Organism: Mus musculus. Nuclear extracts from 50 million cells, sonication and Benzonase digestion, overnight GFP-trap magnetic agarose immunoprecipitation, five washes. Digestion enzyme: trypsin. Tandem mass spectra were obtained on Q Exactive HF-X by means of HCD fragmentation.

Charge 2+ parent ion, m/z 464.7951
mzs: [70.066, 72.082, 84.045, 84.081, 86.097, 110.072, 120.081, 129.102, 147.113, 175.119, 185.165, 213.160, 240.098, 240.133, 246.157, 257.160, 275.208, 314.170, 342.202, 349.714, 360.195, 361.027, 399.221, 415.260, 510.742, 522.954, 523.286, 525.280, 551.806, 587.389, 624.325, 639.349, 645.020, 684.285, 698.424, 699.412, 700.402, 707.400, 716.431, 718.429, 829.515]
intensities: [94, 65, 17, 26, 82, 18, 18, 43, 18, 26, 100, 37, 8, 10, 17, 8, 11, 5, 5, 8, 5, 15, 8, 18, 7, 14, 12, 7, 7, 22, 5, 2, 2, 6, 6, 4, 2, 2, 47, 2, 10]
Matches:
#1 VLEAIQKK, 0.99
Chemical formula: C42H77N11O12
Calculated mass: 927.5753 Da
Precursor mass error: +0.4 ppm
Precursor neutral mass: 927.576 Da
Residues the ladder does not order: A4-Q6
Marked peaks: immonium V at 72.082 | immonium E-H2O at 84.045 | immonium K-NH3 at 84.081 | immonium L/I at 86.097 | y1-H2O at 129.102 | y1 at 147.113 | a2 at 185.165 | b2 at 213.160 | int(QK) at 257.160 | y2 at 275.208 | int(LEA) at 314.170 | b3 at 342.202 | y6-H2O++ at 349.714 | y7++ at 415.260 | y5 at 587.389 | y6-H2O at 698.424 | y6 at 716.431 | y7 at 829.515